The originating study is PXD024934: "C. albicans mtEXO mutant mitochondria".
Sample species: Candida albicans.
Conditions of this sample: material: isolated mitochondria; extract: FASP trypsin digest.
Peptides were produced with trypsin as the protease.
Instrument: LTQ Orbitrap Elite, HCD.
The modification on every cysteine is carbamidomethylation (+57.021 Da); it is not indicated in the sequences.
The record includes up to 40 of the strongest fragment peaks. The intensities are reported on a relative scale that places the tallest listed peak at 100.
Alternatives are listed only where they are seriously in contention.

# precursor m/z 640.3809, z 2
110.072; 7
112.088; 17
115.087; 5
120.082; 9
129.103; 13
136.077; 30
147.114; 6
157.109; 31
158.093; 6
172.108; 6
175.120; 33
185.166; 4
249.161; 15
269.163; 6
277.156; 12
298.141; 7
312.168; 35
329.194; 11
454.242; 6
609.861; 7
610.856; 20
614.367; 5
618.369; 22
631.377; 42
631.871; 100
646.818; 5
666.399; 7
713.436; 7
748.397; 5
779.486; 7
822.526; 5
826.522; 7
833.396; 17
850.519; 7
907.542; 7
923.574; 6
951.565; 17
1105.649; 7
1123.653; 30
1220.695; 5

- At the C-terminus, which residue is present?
  R = arginine.

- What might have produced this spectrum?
  1) RPAEIVIATPGR: 0.99

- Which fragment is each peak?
  * 112.088 = Imm-R-17
* 157.109 = y(1)-18
* 158.093 = y(1)-17
* 175.120 = y(1)
* 298.141 = PAE internal
* 312.168 = y(3)-17
* 329.194 = y(3)
* 454.242 = b(4)
* 614.367 = y(6)
* 631.377 = parent-18^2
* 631.871 = parent-17^2
* 666.399 = b(6)
* 713.436 = y(7)
* 779.486 = b(7)
* 822.526 = a(8)
* 826.522 = y(8)
* 850.519 = b(8)
* 923.574 = a(9)
* 951.565 = b(9)
* 1105.649 = b(11)
* 1123.653 = y(11)

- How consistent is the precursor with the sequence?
  Calc. m/z 640.3777, error +5.0 ppm.